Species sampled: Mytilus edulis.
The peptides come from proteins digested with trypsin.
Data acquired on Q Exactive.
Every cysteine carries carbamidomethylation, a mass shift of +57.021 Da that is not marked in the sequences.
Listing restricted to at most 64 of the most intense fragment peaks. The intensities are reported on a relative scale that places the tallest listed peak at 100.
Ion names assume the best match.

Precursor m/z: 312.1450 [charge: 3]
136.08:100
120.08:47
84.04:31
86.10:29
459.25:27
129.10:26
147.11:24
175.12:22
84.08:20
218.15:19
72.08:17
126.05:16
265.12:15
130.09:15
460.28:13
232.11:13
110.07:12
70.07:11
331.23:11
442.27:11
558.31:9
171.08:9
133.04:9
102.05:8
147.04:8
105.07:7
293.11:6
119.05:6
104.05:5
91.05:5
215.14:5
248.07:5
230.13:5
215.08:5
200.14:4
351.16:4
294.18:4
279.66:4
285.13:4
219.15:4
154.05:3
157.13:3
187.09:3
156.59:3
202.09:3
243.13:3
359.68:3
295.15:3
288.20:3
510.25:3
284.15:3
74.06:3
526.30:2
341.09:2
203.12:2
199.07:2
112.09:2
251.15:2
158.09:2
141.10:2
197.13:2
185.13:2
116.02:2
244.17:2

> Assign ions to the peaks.
175.12,y1 +R
156.59,y2^2 +H
459.25,y3 +F
230.13,y3^2
558.31,y4 +V
279.66,y4^2
359.68,y5^2 +C
158.09,y1-17
295.15,y2-17
351.16,y5-17^2
199.07,b2-18
102.05,a1
72.08,imm. V
84.04,imm. E-18
110.07,imm. H
112.09,imm. R-17
120.08,imm. F
133.04,imm. C(cam)

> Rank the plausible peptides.
ESCVFHR, 98%